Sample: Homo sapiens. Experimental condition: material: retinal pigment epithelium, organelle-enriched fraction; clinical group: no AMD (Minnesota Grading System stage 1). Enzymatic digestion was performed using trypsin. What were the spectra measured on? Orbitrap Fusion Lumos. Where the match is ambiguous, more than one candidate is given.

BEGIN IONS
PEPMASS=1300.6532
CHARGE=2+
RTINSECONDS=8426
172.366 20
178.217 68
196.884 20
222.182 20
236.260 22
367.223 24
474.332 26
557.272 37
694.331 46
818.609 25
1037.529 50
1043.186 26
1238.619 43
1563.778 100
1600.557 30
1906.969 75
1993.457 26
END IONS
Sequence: [Glu->pyro-Glu]-EFANIHPFVPLDQAQGYQQLFR (unlikely)
Fragment matches: 557.27: b5; 694.33: b6; 1037.53: b9; 1238.62: y10; 1563.78: y13; 1906.97: y16